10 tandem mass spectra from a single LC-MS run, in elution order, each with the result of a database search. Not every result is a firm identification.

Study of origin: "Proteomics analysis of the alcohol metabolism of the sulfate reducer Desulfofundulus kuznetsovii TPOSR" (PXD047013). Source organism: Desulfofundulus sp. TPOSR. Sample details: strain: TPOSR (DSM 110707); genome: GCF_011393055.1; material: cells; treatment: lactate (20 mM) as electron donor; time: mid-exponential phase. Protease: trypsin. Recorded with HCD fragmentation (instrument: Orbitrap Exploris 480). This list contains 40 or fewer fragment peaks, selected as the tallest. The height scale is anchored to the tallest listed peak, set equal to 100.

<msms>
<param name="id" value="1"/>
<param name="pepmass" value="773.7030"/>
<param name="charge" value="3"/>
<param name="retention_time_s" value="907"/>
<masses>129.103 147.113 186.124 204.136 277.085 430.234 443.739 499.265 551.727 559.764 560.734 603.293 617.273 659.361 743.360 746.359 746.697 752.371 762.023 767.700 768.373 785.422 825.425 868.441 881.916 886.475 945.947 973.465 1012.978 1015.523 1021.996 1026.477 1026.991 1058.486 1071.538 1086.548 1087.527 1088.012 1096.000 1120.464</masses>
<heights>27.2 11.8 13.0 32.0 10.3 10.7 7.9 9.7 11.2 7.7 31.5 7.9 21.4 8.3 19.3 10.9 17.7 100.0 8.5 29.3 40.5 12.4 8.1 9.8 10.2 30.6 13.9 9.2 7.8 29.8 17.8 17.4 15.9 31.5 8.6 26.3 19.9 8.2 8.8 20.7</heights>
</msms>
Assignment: M[+15.9949]EDVERETNLAETARQPEGK (fairly confident, 90%)
Fragment ions: 147.113 y(1) +K; 204.136 y(2) +G; 430.234 y(4) +PE; 785.422 y(7) +ARQ; 886.475 y(8) +T; 443.739 y(8)^2+; 1015.523 y(9) +E; 1086.548 y(10) +A; 1021.996 y(18)^2+; 277.085 b(2) +M[+15.9949]E; 1120.464 b(9); 560.734 b(9)^2+; 617.273 b(10)^2+ +L; 1058.486 b(18)^2+; 129.103 y(1)-H2O; 186.124 y(2)-H2O; 499.265 y(9)-H2O^2+; 551.727 b(9)-H2O^2+; 752.371 precursor-CH4SO^3+; 767.700 precursor-H2O^3+

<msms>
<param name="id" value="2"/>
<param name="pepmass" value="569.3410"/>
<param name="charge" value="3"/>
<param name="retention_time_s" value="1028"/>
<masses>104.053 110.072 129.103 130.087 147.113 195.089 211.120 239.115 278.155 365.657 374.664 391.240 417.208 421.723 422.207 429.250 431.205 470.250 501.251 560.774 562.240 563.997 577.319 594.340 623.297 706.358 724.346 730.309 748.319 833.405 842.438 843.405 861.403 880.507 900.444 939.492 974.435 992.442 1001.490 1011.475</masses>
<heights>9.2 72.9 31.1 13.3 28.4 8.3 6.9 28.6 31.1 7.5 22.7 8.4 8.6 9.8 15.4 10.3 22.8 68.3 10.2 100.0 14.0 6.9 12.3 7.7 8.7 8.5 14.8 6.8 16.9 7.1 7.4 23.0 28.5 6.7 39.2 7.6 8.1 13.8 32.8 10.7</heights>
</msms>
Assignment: unidentified

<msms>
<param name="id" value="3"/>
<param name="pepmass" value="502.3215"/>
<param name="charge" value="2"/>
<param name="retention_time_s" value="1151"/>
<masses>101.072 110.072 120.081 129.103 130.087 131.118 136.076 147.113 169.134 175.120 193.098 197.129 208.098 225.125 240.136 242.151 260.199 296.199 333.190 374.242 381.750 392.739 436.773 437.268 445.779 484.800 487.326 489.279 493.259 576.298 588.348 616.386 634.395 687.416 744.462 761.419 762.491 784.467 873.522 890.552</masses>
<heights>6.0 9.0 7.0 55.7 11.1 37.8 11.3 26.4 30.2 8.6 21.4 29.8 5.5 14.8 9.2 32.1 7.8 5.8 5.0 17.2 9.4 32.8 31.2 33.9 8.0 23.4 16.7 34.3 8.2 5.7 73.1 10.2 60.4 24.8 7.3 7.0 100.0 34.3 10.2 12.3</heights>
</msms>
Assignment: LQKFLGGIK (confident, 99%)
Fragment ions: 147.113 y(1) +K; 260.199 y(2) +I; 374.242 y(4) +GG; 487.326 y(5) +L; 634.395 y(6) +F; 762.491 y(7) +K; 381.750 y(7)^2+; 890.552 y(8) +Q; 445.779 y(8)^2+; 242.151 b(2) +LQ; 687.416 b(6); 129.103 y(1)-H2O; 130.087 y(1)-NH3; 873.522 y(8)-NH3; 437.268 y(8)-NH3^2+; 225.125 b(2)-NH3; 101.072 immonium Q; 120.081 immonium F

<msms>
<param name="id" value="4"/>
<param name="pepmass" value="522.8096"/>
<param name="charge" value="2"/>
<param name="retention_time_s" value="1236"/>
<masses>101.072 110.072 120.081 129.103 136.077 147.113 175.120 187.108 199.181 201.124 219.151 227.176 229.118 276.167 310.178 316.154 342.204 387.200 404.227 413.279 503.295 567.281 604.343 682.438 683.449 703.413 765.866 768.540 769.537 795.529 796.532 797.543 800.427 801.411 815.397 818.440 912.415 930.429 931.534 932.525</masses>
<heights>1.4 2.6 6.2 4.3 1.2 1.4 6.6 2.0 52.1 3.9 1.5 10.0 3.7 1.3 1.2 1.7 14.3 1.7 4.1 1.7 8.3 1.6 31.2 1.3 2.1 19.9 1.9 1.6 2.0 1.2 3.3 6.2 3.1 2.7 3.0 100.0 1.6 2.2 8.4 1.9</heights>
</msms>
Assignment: LIDVTVQTR (confident, 99%)
Fragment ions: 175.120 y(1) +R; 276.167 y(2) +T; 404.227 y(3) +Q; 503.295 y(4) +V; 604.343 y(5) +T; 703.413 y(6) +V; 818.440 y(7) +D; 227.176 b(2) +LI; 342.204 b(3) +D; 387.200 y(3)-NH3; 800.427 y(7)-H2O; 801.411 y(7)-NH3; 199.181 a(2); 201.124 int VT; 229.118 int ID; 316.154 int DVT; 101.072 immonium Q

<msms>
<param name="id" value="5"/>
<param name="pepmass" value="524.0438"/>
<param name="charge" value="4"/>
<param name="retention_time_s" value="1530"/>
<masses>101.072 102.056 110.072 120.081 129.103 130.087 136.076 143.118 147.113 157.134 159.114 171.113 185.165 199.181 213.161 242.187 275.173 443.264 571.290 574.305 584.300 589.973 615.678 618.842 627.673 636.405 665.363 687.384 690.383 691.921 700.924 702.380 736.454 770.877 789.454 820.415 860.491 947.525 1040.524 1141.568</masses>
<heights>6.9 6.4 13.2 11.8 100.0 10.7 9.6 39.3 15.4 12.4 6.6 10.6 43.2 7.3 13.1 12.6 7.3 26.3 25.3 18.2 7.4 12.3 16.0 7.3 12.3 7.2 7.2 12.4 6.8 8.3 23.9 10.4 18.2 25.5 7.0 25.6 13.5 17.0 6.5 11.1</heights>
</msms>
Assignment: VLIKVGDNITTDHIMPAGAK (confident, 99%)
Fragment ions: 147.113 y(1) +K; 275.173 y(3) +GA; 443.264 y(5) +PA; 574.305 y(6) +M; 687.384 y(7) +I; 1040.524 y(10) +TDH; 1141.568 y(11) +T; 571.290 y(11)^2+; 770.877 y(15)^2+; 820.415 y(16)^2+ +V; 589.973 y(17)^3+ +K; 627.673 y(18)^3+ +I; 665.363 y(19)^3+ +L; 213.161 b(2) +VL; 129.103 y(1)-H2O; 130.087 y(1)-NH3; 185.165 a(2); 242.187 int IK; 110.072 immonium H

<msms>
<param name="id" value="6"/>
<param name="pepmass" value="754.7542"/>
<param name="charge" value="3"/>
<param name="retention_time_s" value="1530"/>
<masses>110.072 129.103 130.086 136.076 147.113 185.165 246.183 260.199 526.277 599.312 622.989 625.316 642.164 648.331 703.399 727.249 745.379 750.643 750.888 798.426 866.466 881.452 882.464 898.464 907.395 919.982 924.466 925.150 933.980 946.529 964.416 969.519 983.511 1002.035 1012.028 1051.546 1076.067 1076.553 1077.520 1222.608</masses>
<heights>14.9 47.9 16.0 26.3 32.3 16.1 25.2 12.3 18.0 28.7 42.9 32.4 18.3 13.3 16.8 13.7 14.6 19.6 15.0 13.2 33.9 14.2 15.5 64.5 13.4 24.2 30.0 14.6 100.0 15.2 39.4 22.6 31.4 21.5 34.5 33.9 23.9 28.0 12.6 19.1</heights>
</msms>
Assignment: SLGIKASHEGIDAVLREPEIK (tentative, 60%) or something else (tentative, 40%)
Fragment ions: 147.113 y(1) +K; 260.199 y(2) +I; 882.464 y(16)^2+; 946.529 y(17)^2+ +K; 1002.035 b(19)^2+; 129.103 y(1)-H2O; 130.086 y(1)-NH3; 110.072 immonium H

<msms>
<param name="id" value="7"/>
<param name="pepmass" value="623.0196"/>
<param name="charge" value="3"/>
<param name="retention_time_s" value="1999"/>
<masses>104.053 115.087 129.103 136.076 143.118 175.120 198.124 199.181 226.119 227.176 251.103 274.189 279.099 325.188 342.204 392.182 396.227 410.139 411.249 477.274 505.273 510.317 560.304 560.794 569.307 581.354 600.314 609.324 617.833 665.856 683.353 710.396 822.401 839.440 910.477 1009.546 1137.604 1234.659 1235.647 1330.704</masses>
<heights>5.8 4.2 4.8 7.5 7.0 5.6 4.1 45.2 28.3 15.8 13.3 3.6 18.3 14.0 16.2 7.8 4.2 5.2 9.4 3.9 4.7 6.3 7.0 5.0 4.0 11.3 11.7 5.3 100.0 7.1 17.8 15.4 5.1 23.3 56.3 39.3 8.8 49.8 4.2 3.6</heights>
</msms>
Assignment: AVGPLVPFLKEAGQDPTK (tentative, 60%) or something else (tentative, 40%)
Fragment ions: 1330.704 y(12); 665.856 y(12)^2+; 325.188 b(4); 129.103 y(1)-H2O; 143.118 a(2)
Likely also present: LLDYMPQVAEEAVHVR (3+), giving 175.120 y(1); 227.176 b(2); 274.189 y(2); 342.204 b(3); 411.249 y(3); 510.317 y(4); 581.354 y(5); 710.396 y(6); 839.440 y(7); 910.477 y(8); 1009.546 y(9); 1137.604 y(10); 1234.659 y(11)

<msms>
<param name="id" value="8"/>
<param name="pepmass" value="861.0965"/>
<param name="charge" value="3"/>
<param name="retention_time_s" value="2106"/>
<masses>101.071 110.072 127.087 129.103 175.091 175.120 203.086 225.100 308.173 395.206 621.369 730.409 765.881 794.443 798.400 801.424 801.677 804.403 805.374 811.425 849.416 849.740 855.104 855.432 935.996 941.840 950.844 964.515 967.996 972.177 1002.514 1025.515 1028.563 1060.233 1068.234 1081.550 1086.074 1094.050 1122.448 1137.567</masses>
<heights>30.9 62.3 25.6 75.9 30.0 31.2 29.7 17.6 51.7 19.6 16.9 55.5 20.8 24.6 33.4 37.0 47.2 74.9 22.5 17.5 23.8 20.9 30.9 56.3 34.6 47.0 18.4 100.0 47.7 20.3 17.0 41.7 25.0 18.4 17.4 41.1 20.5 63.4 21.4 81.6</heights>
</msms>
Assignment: AVHSHDGMTADWVRLPYEVLER (fairly confident, 90%)
Fragment ions: 175.120 y(1) +R; 730.409 y(11)^2+; 967.996 y(16)^2+; 1025.515 y(17)^2+ +D; 1094.050 y(18)^2+ +H; 1137.567 y(19)^2+ +S; 308.173 b(3) +AVH; 395.206 b(4) +S; 110.072 immonium H

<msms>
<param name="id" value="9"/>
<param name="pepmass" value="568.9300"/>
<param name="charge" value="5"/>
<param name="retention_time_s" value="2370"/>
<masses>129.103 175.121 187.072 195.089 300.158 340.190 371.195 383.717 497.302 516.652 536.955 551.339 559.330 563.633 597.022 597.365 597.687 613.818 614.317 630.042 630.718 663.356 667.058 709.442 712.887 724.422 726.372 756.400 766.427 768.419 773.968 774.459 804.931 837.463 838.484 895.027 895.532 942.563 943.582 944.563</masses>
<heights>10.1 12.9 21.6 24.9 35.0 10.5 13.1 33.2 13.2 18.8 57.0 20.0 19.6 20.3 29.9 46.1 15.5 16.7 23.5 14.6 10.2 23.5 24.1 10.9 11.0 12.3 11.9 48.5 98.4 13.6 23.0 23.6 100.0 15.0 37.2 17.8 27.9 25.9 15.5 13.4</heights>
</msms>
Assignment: VSAPELEVQVLEVSRPVEGIIVHRGK (fairly confident, 90%)
Fragment ions: 497.302 y(4); 709.442 y(6) +IV; 724.422 y(13)^2+; 773.968 y(14)^2+ +V; 838.484 y(15)^2+ +E; 559.330 y(15)^3+; 895.027 y(16)^2+ +L; 597.022 y(16)^3+; 944.563 y(17)^2+ +V; 630.042 y(17)^3+; 726.372 b(7); 129.103 y(1)-H2O; 895.532 y(16)^2+ iso1

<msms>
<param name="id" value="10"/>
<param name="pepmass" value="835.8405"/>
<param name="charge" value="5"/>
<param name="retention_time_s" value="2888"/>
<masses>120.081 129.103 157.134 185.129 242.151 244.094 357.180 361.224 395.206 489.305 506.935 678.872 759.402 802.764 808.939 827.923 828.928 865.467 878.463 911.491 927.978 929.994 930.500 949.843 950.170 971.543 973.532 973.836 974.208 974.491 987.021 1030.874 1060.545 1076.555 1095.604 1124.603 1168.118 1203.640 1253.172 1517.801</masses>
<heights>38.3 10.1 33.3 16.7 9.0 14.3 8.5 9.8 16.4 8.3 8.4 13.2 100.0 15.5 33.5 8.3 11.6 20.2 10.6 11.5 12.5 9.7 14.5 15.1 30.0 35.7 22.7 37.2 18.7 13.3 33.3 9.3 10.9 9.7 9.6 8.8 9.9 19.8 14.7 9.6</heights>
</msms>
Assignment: ALGFVDQELERPMIGVVNSFNEIVPGHMHLNEITAAVK (fairly confident, 90%)
Fragment ions: 489.305 y(5); 1095.604 y(10); 1517.801 y(14); 759.402 y(14)^2+; 808.939 y(15)^2+ +V; 865.467 y(16)^2+ +I; 929.994 y(17)^2+ +E; 987.021 y(18)^2+ +N; 1060.545 y(19)^2+ +F; 185.129 b(2) +AL; 242.151 b(3) +G; 828.928 b(15)^2+; 878.463 b(16)^2+ +V; 129.103 y(1)-H2O; 157.134 a(2); 244.094 int DQ; 357.180 int NEI; 120.081 immonium F; 930.500 y(17)^2+ iso1